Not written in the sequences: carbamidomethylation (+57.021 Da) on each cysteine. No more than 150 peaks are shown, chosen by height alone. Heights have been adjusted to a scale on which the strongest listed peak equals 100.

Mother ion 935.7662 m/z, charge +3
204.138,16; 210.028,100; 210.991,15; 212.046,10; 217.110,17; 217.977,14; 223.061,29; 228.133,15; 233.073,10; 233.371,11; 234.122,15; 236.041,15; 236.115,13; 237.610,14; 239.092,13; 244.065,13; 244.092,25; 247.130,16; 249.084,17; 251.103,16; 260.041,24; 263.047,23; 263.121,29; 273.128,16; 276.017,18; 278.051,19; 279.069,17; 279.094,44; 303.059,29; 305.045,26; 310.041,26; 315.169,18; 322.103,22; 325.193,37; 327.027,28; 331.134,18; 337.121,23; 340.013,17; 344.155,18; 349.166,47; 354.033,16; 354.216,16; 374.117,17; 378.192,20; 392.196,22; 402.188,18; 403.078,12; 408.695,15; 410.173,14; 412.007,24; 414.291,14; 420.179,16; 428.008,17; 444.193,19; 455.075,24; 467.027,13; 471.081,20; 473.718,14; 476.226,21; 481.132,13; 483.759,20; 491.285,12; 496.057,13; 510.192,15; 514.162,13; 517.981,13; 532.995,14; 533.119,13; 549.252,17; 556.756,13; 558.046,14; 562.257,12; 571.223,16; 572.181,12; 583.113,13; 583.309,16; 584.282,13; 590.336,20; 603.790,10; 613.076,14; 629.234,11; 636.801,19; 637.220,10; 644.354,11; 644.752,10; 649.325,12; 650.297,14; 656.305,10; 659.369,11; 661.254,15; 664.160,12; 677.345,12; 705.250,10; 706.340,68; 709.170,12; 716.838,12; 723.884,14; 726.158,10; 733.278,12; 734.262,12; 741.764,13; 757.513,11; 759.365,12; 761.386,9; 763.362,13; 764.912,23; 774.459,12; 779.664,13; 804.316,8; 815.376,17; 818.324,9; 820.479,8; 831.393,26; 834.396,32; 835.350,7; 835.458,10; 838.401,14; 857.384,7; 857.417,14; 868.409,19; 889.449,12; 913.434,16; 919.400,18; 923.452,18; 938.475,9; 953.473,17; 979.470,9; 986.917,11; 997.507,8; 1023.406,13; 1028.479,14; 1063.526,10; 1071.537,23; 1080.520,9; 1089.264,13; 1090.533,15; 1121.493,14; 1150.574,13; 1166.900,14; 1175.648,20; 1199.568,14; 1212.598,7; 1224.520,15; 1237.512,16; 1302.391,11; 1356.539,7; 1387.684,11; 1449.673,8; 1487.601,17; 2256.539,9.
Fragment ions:
- 251.10: a_2
- 279.09: b_2
- 349.17: y_3
- 408.70: y_8-18(2+)
- 649.33: y_6
- 706.34: y_7
- 834.40: y_8
- 1063.53: y_10-17
- 1080.52: y_10
- 1449.67: b_13-18
Putative peptide: DYTESLKVGDPFDEEVFQGAQTSDK (confidence 40%)
Measured neutral mass: 2804.277 Da

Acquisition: The material is from Saccharomyces cerevisiae. The study asks how the Pet20-domain protein Mrx6, with Pet20 and Mam33, regulates mitochondrial DNA copy number in budding yeast through the Lon protease Pim1. Mitochondrial proteomes and immunoprecipitates from wild-type and mutant strains were analysed by LC-MS/MS to find proteins stabilised when the Mrx6-Pim1 interaction is lost. Sample details: material: mitochondria. The protease used was trypsin. Which instrument? impact II. Charge deconvolution was applied to those fragments whose charge was readable.